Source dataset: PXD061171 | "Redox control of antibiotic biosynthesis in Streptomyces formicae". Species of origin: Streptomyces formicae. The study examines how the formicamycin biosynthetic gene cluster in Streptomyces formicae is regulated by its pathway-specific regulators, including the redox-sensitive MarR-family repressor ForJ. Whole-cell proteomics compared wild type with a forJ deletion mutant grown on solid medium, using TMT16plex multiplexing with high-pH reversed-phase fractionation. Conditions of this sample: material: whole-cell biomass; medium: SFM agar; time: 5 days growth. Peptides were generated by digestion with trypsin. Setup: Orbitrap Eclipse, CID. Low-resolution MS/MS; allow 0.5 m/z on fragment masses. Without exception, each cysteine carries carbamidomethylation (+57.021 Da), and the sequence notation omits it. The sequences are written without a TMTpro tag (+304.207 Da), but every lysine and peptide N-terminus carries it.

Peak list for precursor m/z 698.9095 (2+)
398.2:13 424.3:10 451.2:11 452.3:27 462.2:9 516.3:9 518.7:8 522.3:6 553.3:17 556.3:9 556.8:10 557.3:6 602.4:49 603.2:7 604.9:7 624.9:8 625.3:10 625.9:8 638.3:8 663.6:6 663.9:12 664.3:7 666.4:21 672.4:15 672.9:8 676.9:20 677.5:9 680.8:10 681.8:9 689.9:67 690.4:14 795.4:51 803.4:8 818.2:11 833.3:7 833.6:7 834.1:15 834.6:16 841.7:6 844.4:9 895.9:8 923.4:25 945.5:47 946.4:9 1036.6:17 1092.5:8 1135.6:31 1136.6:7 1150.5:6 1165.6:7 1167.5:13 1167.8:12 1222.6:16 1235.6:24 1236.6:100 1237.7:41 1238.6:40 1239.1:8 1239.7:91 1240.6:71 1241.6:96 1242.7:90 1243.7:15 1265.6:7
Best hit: FTLEQLVSR (prob. 0.99)
Formula: C57[13C]7H106N14[15N]2O18; Calculated mass: 1395.8047 Da; Share of listed intensity explained: 31%; Bond coverage: 8 of 8; Order not fixed by the main ion series: none
Marked peaks:
424.3 → a1
452.3 → b1
553.3 → b2
602.4 → y5
603.2 → y5 iso1
638.3 → a3
666.4 → b3
689.9 → precursor-H2O(2+)
795.4 → b4
844.4 → y7
923.4 → b5
945.5 → y8
946.4 → y8 iso1
1036.6 → b6
1135.6 → b7
1136.6 → b7 iso1
1222.6 → b8